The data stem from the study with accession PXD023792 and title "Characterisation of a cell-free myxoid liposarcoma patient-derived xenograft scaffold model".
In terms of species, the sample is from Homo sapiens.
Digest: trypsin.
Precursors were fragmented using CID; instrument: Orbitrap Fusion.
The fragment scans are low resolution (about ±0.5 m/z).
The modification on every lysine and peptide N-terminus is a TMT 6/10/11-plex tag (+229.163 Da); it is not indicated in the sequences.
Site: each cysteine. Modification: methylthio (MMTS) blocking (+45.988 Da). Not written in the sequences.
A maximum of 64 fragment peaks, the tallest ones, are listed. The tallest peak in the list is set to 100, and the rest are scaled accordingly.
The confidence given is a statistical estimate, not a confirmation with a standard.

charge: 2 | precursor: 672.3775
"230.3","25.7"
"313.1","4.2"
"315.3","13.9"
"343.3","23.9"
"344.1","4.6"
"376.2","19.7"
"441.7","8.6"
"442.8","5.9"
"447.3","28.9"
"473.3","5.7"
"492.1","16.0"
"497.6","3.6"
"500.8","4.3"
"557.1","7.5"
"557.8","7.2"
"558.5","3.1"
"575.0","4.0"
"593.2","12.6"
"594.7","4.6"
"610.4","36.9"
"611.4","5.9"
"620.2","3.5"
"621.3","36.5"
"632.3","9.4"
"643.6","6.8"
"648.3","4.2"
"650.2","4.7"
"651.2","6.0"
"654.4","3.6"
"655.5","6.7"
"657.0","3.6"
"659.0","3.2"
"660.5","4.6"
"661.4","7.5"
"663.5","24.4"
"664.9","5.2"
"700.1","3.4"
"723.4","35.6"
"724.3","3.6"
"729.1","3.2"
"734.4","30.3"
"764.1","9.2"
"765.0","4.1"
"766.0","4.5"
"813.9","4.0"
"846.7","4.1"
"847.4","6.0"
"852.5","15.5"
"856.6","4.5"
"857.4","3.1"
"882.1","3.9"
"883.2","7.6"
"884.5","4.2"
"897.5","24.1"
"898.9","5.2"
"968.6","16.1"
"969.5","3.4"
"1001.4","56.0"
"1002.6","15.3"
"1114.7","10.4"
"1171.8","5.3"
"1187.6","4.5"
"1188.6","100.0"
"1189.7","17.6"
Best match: LCELYAK, probability 50%; else ICELYAK, probability 50%
Annotated peaks (top candidate): a1 = 315.3, b1 = 343.3, y1 = 376.2, y2 = 447.3, b2 = 492.1, a3 = 593.2, y3 = 610.4, y3 isotope = 611.4, b3 = 621.3, parent-H2O 2+ = 663.5, y4 = 723.4, y4 isotope = 724.3, b4 = 734.4, y5 = 852.5, b5 = 897.5, b6 = 968.6, b6 isotope = 969.5, y6 = 1001.4, y6 isotope = 1002.6